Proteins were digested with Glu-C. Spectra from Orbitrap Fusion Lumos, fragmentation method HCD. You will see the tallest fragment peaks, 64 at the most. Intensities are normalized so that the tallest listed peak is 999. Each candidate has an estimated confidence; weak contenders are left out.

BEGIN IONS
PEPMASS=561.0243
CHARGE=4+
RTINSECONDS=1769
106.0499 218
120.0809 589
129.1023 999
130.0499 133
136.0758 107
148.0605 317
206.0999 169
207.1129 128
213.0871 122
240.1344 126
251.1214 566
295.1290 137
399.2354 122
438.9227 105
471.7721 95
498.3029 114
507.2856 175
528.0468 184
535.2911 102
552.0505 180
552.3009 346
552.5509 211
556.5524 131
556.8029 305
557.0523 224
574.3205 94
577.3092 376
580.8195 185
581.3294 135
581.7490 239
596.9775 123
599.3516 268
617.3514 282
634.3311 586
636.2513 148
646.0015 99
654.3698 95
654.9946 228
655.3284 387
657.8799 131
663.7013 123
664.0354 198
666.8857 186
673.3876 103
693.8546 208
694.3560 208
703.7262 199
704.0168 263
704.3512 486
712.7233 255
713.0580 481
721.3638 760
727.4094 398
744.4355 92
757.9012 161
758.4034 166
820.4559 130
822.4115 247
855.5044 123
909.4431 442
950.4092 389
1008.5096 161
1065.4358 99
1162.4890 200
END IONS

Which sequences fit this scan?
1. MFSSSAKIVKPN(+0.98)GEKPDEFE	high, 98%

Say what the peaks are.
| m/z | ion |
|---|---|
| 148.0605 | y1 +E |
| 295.1290 | y2 +F |
| 636.2513 | y5 +PDE |
| 950.4092 | y8 +GEK |
| 1065.4358 | y9 +N(+0.98) |
| 1162.4890 | y10 +P |
| 581.7490 | y10++ |
| 596.9775 | y16+++ |
| 654.9946 | y18+++ +SS |
| 704.0168 | y19+++ +F |
| 130.0499 | y1-H2O |
| 251.1214 | a2 |
| 120.0809 | imm. F |
| 655.3284 | y18+++ iso1 |
| 704.3512 | y19+++ iso1 |

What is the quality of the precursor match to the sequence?
Taking 561.0241 as the calculated m/z, the error equals +0.4 ppm.

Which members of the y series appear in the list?
y1, y2, y5, y8, y9, y10, y16, y18 and y19.

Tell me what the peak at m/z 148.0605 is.
Peak m/z 148.0605 -> y1: the last residue (E), charge 1+.

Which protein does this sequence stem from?
Small ribosomal subunit protein eS7 (RPS7, P62081), residues 1 to 20.